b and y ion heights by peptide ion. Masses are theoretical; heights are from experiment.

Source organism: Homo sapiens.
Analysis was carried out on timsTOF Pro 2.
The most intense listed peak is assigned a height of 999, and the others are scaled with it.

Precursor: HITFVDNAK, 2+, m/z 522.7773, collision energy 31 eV
251.150 224 b2
332.193 150 y3
352.198 83 b3
447.220 223 y4
499.266 339 b4
546.288 183 y5
598.335 181 b5
693.357 101 y6
713.362 342 b6
794.404 999 y7
827.405 139 b7
898.442 141 b8
907.488 130 y8

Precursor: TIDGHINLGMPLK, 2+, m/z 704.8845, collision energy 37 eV
330.166 142 b3
357.250 568 y3
488.290 840 y4
524.246 409 b5
545.312 312 y5
637.330 607 b6
658.396 653 y6
751.373 573 b7
772.439 443 y7
864.457 267 b8
885.523 999 y8
921.479 749 b9
1022.582 749 y9
1052.519 710 b10
1149.572 261 b11
1194.630 528 y11

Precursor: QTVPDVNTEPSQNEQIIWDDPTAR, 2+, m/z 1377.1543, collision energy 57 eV
444.257 429 y4
541.262 509 b5
640.330 282 b6
674.310 999 y6
860.390 202 y7
973.474 656 y8
984.463 331 b9

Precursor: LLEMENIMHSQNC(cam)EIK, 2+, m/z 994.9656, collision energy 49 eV
356.218 791 b3
487.258 755 b4
549.270 999 y4
616.301 791 b5
663.313 855 y5
730.344 546 b6
843.428 165 b7
878.404 481 y7
1015.463 855 y8
1146.503 424 y9

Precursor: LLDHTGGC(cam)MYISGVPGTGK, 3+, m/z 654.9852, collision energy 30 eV
305.182 508 y3
459.256 999 y5
574.747 383 b10 2+
615.346 214 y7
631.289 439 b11 2+
692.323 36 y14 2+
702.378 491 y8
815.462 512 y9
854.383 370 b8
1148.486 262 b10

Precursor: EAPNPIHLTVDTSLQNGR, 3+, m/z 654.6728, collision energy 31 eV
346.183 556 y3
388.206 340 y7 2+
474.242 741 y4
587.326 520 y5
670.849 937 y12 2+
674.358 999 y6
775.406 592 y7
775.918 587 y14 2+
832.939 458 y15 2+
881.466 391 y16 2+
890.433 566 y8
989.501 448 y9
1090.549 242 y10
1203.633 299 y11

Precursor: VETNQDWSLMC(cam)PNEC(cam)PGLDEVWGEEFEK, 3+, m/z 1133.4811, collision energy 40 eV
423.224 463 y3
444.209 668 b4
512.243 361 y8 2+
552.266 482 y4
572.267 556 b5
681.309 556 y5
687.294 755 b6
690.820 999 y11 2+
738.330 200 y6
767.857 877 y13 2+
847.872 629 y14 2+
873.374 487 b7
924.410 897 y7
960.406 453 b8
1017.941 356 y17 2+
1023.478 288 y8
1073.490 409 b9
1097.956 707 y18 2+
1163.477 512 y19 2+
1204.530 288 b10
1220.019 361 y20 2+
1263.535 448 y21 2+
1267.548 302 y10
1534.706 97 y13

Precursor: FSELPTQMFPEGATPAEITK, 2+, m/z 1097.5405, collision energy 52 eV
361.245 347 y3
364.150 723 b3
477.234 569 b4
490.287 313 y4
561.324 290 y5
574.287 199 b5
658.377 999 y6
675.335 211 b6
759.425 481 y7
803.393 344 b7
887.483 387 y9
934.434 475 b8
1016.526 236 y10
1081.502 447 b9
1113.579 524 y11
1260.647 176 y12
1391.688 262 y13
1435.656 168 b13
1519.746 105 y14
1620.794 71 y15

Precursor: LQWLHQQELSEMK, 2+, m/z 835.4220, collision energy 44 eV
242.150 778 b2
278.153 151 y2
407.196 999 y3
428.229 613 b3
494.228 622 y4
541.313 472 b4
607.312 341 y5
678.372 306 b5
736.355 578 y6
806.431 472 b6
864.413 286 y7
934.489 718 b7
992.472 361 y8
1063.532 803 b8
1129.531 371 y9
1176.616 301 b9
1242.615 236 y10
1428.694 371 y11

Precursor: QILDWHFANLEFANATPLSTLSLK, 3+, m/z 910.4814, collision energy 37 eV
242.150 381 b2
347.229 662 y3
429.768 406 y8 2+
460.313 490 y4
470.261 300 b4
563.277 500 b9 2+
572.832 353 y11 2+
608.351 215 y12 2+
648.393 350 y6
656.340 290 b5
681.885 712 y13 2+
684.341 724 b11 2+
746.406 359 y14 2+
757.875 331 b12 2+
761.477 222 y7
793.394 599 b13 2+
793.399 272 b6
802.948 228 y15 2+
850.415 443 b14 2+
858.529 999 y8
859.970 643 y16 2+
885.934 908 b15 2+
936.457 384 b16 2+
959.577 453 y9
1011.505 219 b8
1030.614 378 y10
1037.552 175 y19 2+
1041.526 478 b18 2+
1125.548 247 b9
1130.592 269 y20 2+
1135.566 290 b20 2+
1144.657 487 y11
1192.108 406 b21 2+
1215.694 340 y12
1238.632 215 b10
1244.647 325 y22 2+
1362.763 147 y13
1491.805 219 y14
1514.743 194 b12